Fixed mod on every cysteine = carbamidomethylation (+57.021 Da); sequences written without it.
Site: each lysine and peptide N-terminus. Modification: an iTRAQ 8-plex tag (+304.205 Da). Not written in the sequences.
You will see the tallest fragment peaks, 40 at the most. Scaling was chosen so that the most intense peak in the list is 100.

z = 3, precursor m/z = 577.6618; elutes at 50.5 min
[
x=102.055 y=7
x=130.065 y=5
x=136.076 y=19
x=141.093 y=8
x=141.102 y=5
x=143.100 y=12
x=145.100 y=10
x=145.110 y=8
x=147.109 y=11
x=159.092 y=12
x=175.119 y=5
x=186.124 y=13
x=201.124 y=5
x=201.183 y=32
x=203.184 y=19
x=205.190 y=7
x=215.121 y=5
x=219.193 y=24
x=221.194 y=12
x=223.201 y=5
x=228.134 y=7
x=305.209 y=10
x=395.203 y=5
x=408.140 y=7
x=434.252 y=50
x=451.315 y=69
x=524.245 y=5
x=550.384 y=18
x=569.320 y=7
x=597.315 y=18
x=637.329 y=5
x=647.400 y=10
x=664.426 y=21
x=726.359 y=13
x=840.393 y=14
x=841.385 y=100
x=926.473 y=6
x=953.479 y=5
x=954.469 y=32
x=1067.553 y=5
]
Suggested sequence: EYQ[Deamidated]DLLNVK (prob. 99%)
Molecular formula: C64[13C]14H127N17[15N]2O24
Explained intensity: 63%
Cleavages seen: 8 of 8
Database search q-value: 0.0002
Precursor neutral mass: 1729.964 Da
Order taken from the database: none
Assignments: b4 841.385, y1 451.315, b1 434.252, b5 954.469, y3 664.426, imm. Y 136.076, b2 597.315, y2 550.384, b3 726.359, y3-NH3 647.400, cleaved tag 305.209, imm. E 102.055, internal-YQ[Deamidated]D 408.140, internal-LN 228.134, a2 569.320, a5 926.473, b6 1067.553

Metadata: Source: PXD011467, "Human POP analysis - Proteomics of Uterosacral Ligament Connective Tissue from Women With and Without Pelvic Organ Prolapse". The sample was sourced from Homo sapiens. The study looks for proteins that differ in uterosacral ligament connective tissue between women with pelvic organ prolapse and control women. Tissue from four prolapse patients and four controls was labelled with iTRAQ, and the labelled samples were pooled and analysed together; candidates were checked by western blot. Digestion enzyme: trypsin. MS instrument: Q Exactive.